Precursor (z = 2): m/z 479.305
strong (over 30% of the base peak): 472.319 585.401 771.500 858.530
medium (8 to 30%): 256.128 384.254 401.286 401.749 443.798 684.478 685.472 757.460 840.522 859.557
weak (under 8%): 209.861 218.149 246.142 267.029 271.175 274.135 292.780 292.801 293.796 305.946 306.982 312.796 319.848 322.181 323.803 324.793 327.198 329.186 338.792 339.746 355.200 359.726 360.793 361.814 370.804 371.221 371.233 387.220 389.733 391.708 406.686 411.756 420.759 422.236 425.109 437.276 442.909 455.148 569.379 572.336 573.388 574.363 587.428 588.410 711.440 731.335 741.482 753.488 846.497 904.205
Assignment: VSSVIALLR
Match confidence: almost certain
Next best: -
Chemical formula: C43H80N12O12; Calculated mass: 956.6019 Da; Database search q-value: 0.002; Peptide ends: one end was not made by the enzyme; Order not shown by the fragments: L7-R9
Fragment annotation:
  246.142 a3
  256.128 b3-H2O
  271.175 y2-NH3
  274.135 b3
  384.254 y3-NH3
  387.220 internal SSVI
  401.286 y3
  420.759 y8-H2O 2+
  472.319 y4
  585.401 y5
  753.488 y7-H2O
  771.500 y7
  840.522 y8-H2O
  858.530 y8

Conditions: Organism: Bos taurus. Conditions of this sample: strain: Holstein (donor dams); material: pooled embryos; setting: developed in vivo; time: 8-12 cell stage. The proteins underwent trypsin digestion. Measured on timsTOF Pro.